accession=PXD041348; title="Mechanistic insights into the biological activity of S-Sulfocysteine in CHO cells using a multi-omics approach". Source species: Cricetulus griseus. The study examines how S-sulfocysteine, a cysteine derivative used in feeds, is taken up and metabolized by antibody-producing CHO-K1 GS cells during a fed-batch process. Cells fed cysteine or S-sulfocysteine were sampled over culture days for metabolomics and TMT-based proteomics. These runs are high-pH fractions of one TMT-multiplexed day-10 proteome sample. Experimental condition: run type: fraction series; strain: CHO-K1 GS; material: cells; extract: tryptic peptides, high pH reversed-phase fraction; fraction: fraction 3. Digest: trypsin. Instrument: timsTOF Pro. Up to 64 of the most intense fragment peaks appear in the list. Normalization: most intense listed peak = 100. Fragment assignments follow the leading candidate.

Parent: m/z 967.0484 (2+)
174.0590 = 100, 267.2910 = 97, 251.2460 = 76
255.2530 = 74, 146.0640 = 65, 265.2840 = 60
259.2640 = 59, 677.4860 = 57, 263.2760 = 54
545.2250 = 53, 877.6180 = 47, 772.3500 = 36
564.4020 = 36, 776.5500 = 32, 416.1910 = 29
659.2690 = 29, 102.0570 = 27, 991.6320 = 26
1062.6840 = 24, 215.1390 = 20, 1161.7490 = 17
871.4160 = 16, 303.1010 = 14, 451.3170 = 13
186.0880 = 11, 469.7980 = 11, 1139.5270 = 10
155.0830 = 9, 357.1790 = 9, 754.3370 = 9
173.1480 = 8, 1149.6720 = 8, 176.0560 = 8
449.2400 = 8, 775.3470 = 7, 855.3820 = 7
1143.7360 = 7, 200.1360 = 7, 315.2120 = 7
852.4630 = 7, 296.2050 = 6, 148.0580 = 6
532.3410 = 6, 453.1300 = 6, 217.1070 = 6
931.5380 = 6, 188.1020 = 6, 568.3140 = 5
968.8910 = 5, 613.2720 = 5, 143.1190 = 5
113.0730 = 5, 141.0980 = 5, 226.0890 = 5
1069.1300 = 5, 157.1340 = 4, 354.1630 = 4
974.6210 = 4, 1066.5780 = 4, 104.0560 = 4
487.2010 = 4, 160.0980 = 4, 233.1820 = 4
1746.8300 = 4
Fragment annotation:
* 451.32 = y1 +K(tmtpro)
* 564.40 = y2 +L
* 677.49 = y3 +L
* 776.55 = y4 +V
* 877.62 = y5 +T
* 991.63 = y6 +N
* 1062.68 = y7 +A
* 1161.75 = y8 +V
* 174.06 = b1 +(ac)-M
* 303.10 = b2 +E
* 416.19 = b3 +L
* 545.23 = b4 +E
* 659.27 = b5 +N
* 772.35 = b6 +I
* 871.42 = b7 +V
* 974.62 = y6-17
* 1143.74 = y8-18
* 754.34 = b6-18
* 1139.53 = b10-18
* 146.06 = a1
* 186.09 = internal AN
Top hit: (ac)-MELENIVANTVLLK(tmtpro), high
Molecular formula: C80[13C]7H150N18[15N]2O26S; Bond coverage: 13 of 13; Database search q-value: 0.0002; Measured neutral mass: 1932.082 Da; Order not shown by the fragments: none